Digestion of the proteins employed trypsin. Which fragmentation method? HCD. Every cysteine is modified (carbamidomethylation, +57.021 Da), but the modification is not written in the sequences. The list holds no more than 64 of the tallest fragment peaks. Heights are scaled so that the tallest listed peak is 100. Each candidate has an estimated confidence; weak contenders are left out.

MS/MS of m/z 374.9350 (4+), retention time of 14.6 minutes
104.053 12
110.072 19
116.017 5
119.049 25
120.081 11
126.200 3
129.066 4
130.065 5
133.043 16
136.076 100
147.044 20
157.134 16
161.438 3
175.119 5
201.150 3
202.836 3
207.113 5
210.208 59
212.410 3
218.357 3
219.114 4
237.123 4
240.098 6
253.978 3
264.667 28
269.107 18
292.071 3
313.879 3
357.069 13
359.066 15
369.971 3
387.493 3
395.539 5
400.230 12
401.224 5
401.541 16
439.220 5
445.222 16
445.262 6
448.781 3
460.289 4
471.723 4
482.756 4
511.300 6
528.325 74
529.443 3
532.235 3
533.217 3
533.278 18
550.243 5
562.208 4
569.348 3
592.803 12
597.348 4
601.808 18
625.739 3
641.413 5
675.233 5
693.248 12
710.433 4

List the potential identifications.
YMHTYCLPQRK
Reliability: 99%

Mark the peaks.
y4 528.325
y4(2+) 264.667
y5 +L 641.413
y6(2+) +C 401.224
y7(2+) +Y 482.756
y8(2+) +T 533.278
y9(2+) +H 601.808
y9(3+) 401.541
y10(3+) +M 445.222
b4 533.217
y4-NH3 511.300
y9-H2O(2+) 592.803
int MH 269.107
int HTYC 562.208
imm M 104.053
imm H 110.072
imm C(cam) 133.043
imm Y 136.076

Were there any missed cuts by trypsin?
1; cleavage was missed after R10.

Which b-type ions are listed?
b4.